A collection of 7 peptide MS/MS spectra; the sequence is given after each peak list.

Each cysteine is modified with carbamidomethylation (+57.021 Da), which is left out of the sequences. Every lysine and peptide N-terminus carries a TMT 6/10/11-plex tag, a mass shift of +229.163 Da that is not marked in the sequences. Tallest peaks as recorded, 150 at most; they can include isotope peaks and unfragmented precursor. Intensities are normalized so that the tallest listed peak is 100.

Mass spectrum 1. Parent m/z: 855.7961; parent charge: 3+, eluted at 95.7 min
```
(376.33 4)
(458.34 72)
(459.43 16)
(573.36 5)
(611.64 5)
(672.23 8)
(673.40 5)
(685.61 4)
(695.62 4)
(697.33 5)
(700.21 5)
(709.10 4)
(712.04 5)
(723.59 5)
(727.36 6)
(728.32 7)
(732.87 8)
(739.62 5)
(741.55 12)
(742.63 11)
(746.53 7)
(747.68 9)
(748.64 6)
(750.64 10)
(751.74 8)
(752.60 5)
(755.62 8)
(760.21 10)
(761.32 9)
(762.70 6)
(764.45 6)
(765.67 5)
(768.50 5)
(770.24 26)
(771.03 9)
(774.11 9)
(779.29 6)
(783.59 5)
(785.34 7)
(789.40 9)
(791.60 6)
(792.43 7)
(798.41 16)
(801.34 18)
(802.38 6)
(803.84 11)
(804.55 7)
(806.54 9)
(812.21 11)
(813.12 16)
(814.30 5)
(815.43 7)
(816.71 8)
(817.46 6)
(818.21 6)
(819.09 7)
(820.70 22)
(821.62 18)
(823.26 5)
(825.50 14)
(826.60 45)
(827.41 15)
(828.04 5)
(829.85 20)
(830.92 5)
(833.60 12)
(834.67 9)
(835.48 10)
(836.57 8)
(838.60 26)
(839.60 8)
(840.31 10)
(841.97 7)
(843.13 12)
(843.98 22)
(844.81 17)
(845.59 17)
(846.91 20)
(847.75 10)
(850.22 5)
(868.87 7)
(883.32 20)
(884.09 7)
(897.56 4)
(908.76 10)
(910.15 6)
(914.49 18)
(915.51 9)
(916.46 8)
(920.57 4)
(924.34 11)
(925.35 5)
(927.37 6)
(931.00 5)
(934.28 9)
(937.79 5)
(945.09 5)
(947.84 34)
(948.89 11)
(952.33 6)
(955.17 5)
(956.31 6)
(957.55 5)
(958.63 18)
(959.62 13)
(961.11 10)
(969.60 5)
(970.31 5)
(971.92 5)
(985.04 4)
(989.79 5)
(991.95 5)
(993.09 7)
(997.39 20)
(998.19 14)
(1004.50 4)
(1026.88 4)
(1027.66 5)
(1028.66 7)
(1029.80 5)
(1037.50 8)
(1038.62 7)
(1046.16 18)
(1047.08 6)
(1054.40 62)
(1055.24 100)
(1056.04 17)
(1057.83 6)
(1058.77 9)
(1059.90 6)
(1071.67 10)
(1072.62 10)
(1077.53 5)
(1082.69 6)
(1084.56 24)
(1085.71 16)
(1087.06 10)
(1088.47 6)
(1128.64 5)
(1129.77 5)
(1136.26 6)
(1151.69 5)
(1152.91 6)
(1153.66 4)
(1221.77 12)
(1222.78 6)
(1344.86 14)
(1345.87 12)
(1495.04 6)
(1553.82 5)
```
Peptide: TEQGTVLIGSEHGLIEVDPVSR (prob. 99%)
Ion assignments: 458.34 (y4); 459.43 (y4 iso1); 573.36 (y5); 672.23 (y6); 673.40 (y6 iso1); 741.55 (b12 2+); 746.53 (b5); 770.24 (b13 2+); 801.34 (y7); 802.38 (y7 iso1); 804.55 (y15 2+); 826.60 (b14 2+); 845.59 (b6); 883.32 (b15 2+); 914.49 (y8); 915.51 (y8 iso1); 947.84 (b16 2+); 958.63 (b7); 959.62 (b7 iso1); 961.11 (y18 2+); 997.39 (b17 2+); 1027.66 (y9); 1054.40 (b18 2+); 1071.67 (b8); 1084.56 (y10); 1085.71 (y10 iso1); 1128.64 (b9); 1221.77 (y11); 1222.78 (y11 iso1); 1344.86 (b11); 1345.87 (b11 iso1)

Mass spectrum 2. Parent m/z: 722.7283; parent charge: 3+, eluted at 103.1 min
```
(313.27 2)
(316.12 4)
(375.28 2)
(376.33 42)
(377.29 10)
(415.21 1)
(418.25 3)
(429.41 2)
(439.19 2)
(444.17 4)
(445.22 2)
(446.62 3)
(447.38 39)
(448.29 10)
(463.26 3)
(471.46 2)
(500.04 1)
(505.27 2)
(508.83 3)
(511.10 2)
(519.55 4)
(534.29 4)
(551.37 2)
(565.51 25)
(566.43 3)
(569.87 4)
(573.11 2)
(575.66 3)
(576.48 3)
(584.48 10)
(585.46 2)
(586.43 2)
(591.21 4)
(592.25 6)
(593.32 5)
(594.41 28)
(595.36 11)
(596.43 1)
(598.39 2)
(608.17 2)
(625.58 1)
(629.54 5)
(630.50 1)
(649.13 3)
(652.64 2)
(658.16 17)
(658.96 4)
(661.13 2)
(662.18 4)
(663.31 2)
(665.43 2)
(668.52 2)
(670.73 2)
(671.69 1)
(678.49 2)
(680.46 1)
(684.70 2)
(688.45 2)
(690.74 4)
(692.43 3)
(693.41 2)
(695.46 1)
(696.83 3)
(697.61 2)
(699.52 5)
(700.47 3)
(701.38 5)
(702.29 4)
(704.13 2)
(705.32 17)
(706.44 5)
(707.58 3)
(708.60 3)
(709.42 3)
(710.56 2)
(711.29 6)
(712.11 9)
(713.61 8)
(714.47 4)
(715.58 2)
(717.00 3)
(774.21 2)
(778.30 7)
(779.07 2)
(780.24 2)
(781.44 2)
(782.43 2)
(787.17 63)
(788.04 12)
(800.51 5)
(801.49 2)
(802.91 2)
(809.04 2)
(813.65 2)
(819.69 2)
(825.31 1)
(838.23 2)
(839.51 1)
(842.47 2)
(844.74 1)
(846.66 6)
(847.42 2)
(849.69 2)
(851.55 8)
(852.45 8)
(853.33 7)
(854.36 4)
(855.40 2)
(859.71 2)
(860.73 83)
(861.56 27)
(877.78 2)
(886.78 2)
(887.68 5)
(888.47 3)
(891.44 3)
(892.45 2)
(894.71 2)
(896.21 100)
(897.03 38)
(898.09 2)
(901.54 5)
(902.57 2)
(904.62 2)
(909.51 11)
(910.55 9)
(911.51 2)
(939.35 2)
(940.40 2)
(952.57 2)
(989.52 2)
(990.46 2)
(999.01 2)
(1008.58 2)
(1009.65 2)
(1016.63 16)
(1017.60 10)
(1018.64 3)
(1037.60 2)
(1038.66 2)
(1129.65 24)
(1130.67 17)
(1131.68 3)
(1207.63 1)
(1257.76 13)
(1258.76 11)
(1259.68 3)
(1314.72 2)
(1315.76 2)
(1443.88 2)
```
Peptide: QLLDTTDIQGEEFAK (prob. 99%)
Ion assignments: 376.33 (y1); 377.29 (y1 iso1); 447.38 (y2); 448.29 (y2 iso1); 508.83 (b7 2+); 565.51 (b8 2+); 584.48 (b3); 585.46 (b3 iso1); 594.41 (y3); 595.36 (y3 iso1); 658.16 (b10 2+); 699.52 (b4); 713.61 (b11-H2O 2+); 787.17 (b12 2+); 800.51 (b5); 801.49 (b5 iso1); 852.45 (y5); 860.73 (b13 2+); 896.21 (b14 2+); 901.54 (b6); 902.57 (b6 iso1); 909.51 (y6); 1016.63 (b7); 1017.60 (b7 iso1); 1037.60 (y7); 1129.65 (b8); 1130.67 (b8 iso1); 1257.76 (b9); 1258.76 (b9 iso1); 1314.72 (b10); 1315.76 (b10 iso1)

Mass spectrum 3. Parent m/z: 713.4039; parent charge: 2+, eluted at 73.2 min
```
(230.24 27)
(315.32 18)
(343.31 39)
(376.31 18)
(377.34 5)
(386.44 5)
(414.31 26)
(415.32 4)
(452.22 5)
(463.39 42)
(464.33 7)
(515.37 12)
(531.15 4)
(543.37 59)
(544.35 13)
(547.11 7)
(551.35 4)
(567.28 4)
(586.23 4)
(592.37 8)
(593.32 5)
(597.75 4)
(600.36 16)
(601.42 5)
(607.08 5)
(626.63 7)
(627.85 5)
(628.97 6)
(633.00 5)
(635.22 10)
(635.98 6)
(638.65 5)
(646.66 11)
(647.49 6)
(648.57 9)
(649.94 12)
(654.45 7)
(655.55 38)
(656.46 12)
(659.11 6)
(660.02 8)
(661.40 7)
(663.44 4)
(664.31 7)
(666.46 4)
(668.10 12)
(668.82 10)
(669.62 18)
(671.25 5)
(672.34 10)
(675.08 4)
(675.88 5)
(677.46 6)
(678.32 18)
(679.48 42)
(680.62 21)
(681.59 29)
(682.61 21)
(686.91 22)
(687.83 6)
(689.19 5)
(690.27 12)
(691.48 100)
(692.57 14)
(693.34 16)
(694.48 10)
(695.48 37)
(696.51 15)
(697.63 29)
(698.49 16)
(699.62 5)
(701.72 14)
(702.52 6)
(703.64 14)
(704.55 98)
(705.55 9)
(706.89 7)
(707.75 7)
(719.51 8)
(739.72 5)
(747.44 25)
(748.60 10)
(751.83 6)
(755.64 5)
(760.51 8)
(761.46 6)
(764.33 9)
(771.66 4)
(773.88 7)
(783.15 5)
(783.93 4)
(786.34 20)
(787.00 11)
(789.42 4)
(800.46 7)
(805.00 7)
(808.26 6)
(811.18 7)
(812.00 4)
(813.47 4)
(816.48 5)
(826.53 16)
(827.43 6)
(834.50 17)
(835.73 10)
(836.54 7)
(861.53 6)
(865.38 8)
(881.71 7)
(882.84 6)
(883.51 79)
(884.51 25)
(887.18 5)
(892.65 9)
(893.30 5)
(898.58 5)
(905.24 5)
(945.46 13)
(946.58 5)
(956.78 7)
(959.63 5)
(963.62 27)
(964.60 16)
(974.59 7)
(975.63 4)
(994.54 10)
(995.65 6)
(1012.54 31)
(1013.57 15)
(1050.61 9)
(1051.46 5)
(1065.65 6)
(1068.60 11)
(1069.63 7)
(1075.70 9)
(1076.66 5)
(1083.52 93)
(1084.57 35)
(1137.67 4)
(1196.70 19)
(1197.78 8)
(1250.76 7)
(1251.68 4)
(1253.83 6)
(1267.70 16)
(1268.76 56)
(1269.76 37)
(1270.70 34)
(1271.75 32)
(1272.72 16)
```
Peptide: IAEGFSESK (prob. 99%)
Ion assignments: 315.32 (a1); 343.31 (b1); 376.31 (y1); 377.34 (y1 iso1); 414.31 (b2); 415.32 (b2 iso1); 463.39 (y2); 464.33 (y2 iso1); 515.37 (a3); 543.37 (b3); 544.35 (b3 iso1); 592.37 (y3); 600.36 (b4); 601.42 (b4 iso1); 661.40 (y4-H2O); 679.48 (y4); 680.62 (y4 iso1); 704.55 (parent-H2O 2+); 719.51 (a5); 747.44 (b5); 748.60 (b5 iso1); 816.48 (b6-H2O); 826.53 (y5); 827.43 (y5 iso1); 834.50 (b6); 883.51 (y6); 884.51 (y6 iso1); 945.46 (b7-H2O); 946.58 (b7-H2O iso1); 963.62 (b7); 964.60 (b7 iso1); 994.54 (y7-H2O); 995.65 (y7-H2O iso1); 1012.54 (y7); 1013.57 (y7 iso1); 1050.61 (b8); 1051.46 (b8 iso1); 1065.65 (y8-H2O); 1083.52 (y8); 1084.57 (y8 iso1)

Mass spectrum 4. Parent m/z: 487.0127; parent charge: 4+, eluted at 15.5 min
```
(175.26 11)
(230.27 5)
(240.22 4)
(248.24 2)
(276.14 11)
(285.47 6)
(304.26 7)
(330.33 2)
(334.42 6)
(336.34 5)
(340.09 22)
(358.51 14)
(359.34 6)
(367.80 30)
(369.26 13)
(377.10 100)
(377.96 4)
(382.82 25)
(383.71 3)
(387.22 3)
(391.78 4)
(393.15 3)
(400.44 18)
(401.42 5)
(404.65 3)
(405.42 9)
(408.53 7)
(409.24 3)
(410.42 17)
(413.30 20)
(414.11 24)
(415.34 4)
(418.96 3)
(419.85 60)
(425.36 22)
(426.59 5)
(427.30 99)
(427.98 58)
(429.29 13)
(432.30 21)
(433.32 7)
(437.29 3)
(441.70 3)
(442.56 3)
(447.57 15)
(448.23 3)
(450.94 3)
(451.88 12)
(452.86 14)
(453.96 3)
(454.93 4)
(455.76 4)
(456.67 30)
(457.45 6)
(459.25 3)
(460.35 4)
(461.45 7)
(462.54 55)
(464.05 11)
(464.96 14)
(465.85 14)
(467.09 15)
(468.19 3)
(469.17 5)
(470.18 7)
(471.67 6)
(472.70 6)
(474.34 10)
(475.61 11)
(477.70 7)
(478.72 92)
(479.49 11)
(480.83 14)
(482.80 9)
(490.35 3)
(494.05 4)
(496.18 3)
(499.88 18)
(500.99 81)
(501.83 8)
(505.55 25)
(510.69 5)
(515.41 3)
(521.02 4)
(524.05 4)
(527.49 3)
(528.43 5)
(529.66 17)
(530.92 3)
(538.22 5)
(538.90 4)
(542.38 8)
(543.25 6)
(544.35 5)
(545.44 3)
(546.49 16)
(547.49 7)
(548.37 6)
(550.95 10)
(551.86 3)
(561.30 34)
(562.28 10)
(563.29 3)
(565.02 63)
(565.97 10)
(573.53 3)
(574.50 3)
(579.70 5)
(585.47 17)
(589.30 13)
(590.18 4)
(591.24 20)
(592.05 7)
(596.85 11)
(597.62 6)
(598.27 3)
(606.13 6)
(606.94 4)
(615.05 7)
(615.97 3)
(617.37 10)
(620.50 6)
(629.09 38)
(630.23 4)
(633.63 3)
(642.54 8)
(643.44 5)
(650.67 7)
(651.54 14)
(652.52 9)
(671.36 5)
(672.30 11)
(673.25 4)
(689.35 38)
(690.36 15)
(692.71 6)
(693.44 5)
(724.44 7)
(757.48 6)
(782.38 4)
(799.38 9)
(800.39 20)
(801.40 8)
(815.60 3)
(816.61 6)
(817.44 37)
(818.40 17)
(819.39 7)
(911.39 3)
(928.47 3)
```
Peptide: EKHFQQQEQER (prob. 99%)
Ion assignments: 175.26 (y1); 304.26 (y2); 377.10 (b5 3+); 419.85 (b6 3+); 427.30 (b3 2+); 432.30 (y3); 433.32 (y3 iso1); 462.54 (b7 3+); 482.80 (parent-H2O 4+); 500.99 (b4 2+); 561.30 (y4); 562.28 (y4 iso1); 565.02 (b5 2+); 629.09 (b6 2+); 689.35 (y5); 690.36 (y5 iso1); 817.44 (y6); 818.40 (y6 iso1)

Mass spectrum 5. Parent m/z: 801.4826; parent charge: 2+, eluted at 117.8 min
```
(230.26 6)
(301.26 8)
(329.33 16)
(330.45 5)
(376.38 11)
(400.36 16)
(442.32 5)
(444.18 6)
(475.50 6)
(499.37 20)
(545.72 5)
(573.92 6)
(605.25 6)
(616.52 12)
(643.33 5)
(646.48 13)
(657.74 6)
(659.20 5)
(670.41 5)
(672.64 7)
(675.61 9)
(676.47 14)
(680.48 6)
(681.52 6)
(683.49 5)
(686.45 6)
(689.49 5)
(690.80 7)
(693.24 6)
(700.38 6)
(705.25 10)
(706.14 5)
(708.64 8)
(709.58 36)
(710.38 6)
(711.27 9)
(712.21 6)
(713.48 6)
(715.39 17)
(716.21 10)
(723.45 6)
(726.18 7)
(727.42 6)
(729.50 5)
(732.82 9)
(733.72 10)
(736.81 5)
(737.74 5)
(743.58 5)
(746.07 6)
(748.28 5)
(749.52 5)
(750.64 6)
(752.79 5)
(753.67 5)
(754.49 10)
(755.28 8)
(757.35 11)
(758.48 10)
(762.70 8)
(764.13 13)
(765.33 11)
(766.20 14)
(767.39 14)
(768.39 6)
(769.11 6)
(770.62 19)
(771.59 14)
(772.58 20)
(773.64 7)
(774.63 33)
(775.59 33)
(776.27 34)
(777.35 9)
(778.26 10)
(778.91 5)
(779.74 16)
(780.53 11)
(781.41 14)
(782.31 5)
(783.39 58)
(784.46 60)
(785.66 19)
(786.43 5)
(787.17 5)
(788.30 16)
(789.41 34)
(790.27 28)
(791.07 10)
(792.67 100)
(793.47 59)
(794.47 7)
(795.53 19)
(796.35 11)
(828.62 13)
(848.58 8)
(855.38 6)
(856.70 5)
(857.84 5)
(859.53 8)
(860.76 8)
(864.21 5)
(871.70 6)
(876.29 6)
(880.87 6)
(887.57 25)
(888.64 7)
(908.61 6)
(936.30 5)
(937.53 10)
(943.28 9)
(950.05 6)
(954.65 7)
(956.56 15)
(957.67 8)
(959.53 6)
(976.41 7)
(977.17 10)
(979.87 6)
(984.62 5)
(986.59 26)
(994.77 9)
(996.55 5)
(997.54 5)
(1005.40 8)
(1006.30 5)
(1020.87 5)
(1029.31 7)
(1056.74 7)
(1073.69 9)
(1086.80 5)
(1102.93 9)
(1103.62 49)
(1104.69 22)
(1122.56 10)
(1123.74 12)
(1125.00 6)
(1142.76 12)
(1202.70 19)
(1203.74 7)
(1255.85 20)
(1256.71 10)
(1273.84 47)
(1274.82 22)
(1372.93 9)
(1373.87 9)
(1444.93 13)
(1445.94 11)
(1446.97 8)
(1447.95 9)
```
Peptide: VAVFQLVSSLPGR (prob. 99%)
Ion assignments: 301.26 (a1); 329.33 (b1 or y3); 400.36 (b2); 442.32 (y4); 499.37 (b3); 646.48 (b4); 715.39 (y7); 774.63 (b5); 792.67 (parent-H2O 2+); 828.62 (y8); 859.53 (a6); 887.57 (b6); 888.64 (b6 iso1); 956.56 (y9); 957.67 (y9 iso1); 986.59 (b7); 1056.74 (b8-NH3); 1073.69 (b8); 1103.62 (y10); 1104.69 (y10 iso1); 1142.76 (b9-H2O); 1202.70 (y11); 1203.74 (y11 iso1); 1273.84 (y12 or b10)

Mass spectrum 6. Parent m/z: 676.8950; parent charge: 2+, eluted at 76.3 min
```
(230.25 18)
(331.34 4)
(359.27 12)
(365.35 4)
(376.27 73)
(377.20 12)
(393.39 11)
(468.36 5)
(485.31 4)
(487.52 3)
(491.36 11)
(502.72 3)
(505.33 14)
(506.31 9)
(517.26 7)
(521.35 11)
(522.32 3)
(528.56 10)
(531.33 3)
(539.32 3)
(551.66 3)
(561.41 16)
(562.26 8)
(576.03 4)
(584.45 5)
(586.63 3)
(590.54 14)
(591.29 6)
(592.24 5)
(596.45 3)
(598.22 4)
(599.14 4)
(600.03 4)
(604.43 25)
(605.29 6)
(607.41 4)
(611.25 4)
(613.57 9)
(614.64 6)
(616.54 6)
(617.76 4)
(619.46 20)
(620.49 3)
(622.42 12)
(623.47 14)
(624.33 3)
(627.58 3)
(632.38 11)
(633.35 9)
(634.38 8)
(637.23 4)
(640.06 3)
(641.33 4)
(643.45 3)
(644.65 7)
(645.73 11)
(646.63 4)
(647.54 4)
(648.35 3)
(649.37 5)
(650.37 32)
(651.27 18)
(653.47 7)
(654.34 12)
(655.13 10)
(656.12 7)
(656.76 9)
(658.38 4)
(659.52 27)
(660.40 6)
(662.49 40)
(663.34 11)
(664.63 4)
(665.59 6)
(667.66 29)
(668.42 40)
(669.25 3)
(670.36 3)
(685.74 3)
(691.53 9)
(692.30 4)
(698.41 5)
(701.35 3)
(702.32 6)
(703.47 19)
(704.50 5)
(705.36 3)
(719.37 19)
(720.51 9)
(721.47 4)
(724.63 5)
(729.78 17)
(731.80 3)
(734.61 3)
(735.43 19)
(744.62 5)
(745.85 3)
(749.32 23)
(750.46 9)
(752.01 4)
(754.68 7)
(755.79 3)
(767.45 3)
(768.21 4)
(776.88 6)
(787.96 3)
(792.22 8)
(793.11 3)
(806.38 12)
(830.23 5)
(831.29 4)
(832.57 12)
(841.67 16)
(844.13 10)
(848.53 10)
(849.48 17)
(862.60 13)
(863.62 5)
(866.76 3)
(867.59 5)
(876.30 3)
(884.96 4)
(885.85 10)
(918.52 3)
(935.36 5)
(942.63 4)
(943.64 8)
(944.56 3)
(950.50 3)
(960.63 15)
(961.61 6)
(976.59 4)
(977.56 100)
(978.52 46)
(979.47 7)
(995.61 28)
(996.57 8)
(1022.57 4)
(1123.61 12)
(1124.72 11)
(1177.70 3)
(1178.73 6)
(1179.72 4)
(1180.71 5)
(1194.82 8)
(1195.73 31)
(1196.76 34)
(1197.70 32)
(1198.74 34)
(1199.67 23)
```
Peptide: YQEVLDK (prob. 99%)
Ion assignments: 359.27 (y1-NH3); 365.35 (a1); 376.27 (y1); 377.20 (y1 iso1); 393.39 (b1); 491.36 (y2); 521.35 (b2); 522.32 (b2 iso1); 604.43 (y3); 605.29 (y3 iso1); 622.42 (a3); 632.38 (b3-H2O); 650.37 (b3); 651.27 (b3 iso1); 703.47 (y4); 704.50 (y4 iso1); 749.32 (b4); 750.46 (b4 iso1); 832.57 (y5); 862.60 (b5); 863.62 (b5 iso1); 960.63 (y6); 961.61 (y6 iso1); 977.56 (b6); 978.52 (b6 iso1)

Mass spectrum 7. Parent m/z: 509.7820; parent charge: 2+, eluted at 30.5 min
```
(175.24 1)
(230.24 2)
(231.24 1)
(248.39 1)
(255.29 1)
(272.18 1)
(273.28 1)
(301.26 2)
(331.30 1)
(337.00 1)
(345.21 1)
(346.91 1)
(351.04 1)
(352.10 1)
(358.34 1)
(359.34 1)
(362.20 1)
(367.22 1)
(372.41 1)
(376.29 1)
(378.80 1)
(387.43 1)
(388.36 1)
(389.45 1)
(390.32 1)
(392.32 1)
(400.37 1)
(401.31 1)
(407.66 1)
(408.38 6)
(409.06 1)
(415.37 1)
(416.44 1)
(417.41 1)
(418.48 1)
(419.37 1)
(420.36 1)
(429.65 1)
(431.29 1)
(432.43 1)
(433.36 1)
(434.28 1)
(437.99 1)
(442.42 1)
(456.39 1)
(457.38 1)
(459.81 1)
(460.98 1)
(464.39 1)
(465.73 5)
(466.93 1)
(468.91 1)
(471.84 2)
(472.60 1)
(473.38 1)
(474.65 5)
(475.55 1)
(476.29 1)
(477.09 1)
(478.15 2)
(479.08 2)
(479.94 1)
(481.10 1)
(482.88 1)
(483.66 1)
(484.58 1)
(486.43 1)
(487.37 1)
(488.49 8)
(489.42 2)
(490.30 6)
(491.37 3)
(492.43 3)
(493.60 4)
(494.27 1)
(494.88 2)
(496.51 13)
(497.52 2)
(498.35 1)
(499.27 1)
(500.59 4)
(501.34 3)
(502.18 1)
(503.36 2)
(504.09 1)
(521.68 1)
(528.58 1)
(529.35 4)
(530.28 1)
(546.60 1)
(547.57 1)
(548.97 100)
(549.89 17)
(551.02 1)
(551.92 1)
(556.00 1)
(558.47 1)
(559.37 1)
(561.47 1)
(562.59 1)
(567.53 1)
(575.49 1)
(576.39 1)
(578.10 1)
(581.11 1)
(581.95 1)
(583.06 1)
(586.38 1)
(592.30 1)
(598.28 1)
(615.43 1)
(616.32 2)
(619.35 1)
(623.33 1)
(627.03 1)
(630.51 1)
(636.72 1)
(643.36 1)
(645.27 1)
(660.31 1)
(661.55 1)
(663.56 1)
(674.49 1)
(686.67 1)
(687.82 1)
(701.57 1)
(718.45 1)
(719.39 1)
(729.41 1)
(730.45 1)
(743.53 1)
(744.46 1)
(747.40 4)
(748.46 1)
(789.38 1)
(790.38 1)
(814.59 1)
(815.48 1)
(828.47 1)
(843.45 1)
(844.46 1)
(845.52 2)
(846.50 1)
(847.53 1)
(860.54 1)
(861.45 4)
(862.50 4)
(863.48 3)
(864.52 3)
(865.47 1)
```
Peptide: AVESMPR (prob. 90%)
Ion assignments: 490.30 (y4); 491.37 (y4 iso1); 529.35 (b3); 530.28 (b3 iso1); 747.40 (b5); 748.46 (b5 iso1)

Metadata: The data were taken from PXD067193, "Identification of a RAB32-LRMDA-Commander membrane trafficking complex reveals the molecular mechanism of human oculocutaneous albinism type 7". The analysed material came from Homo sapiens. Digestion: trypsin. How were the ions fragmented? By CID. The fragment scans are low resolution (about ±0.5 m/z).